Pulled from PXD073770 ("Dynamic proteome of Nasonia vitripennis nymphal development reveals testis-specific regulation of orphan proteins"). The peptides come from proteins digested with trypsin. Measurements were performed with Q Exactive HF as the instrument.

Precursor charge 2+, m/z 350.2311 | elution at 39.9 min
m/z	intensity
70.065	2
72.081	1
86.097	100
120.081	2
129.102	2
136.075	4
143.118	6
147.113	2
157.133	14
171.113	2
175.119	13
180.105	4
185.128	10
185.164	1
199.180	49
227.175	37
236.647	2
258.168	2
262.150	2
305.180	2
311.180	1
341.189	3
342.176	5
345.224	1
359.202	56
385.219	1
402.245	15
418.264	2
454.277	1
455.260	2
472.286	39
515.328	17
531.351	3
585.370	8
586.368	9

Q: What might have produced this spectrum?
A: LAIGGIR
Certainty: 0.90
Next best: -

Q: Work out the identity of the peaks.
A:
- L/I immonium, 86.10
- IG-CO internal, 143.12
- a2+, 157.13
- IG internal, 171.11
- y1+, 175.12
- b2+, 185.13
- y5++, 258.17
- y3+, 345.22
- y4-NH3+, 385.22
- y4+, 402.25
- y5+, 515.33
- y6+, 586.37

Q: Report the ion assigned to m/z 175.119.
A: m/z 175.119 is identified as y1+, representing the last residue (R), charge 1+.

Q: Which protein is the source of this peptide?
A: Mucin-5AC (A0A7M7G106), residues 807 to 813 (not unique: other genes encoding it, 1).

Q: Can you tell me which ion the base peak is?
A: mz=86.097; ion=L/I immonium; description=the immonium ion of leucine or isoleucine